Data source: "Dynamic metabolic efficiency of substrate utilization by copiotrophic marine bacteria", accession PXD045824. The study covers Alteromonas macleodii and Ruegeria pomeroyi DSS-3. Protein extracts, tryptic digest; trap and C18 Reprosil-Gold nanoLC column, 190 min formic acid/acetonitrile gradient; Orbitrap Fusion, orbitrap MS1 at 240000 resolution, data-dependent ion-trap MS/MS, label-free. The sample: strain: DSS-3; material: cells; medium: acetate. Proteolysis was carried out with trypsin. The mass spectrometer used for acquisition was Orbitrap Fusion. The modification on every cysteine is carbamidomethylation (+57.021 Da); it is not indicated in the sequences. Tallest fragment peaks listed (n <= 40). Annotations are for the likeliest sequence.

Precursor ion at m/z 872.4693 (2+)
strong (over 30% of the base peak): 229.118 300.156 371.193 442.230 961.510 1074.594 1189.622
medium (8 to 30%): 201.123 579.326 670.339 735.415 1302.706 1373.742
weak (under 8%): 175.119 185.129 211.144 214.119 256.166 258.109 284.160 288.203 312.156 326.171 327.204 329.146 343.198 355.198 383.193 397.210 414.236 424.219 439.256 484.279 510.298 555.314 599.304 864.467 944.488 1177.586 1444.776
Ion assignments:
175.119 → y(1)+
185.129 → LA internal
201.123 → a(2)+
211.144 → LP internal
214.119 → AAA internal
229.118 → b(2)+
256.166 → LAA internal
288.203 → y(2)+
300.156 → b(3)+
326.171 → DLP internal
327.204 → LAAA internal
343.198 → a(4)+
371.193 → b(4)+
383.193 → PEGV internal
397.210 → LPEG internal
414.236 → a(5)+
424.219 → b(5)-H2O+
439.256 → LDLP internal
442.230 → b(5)+
555.314 → b(6)+
579.326 → y(4)+
670.339 → b(7)+
735.415 → y(6)+
944.488 → y(8)-NH3+
961.510 → y(8)+
1074.594 → y(9)+
1189.622 → y(10)+
1302.706 → y(11)+
1373.742 → y(12)+
1444.776 → y(13)+
Proposed sequence: DLAAALDLPEGVYQLR
Conf.: confident
Other candidates: none in contention
Formula: C78H126N20O25; Precursor mass error: +2.1 ppm; Backbone bonds with an ion: 11 of 15; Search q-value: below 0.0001; Stretches of unproven order: D1-L2, P9-E10, G11-V12, Y13-Q14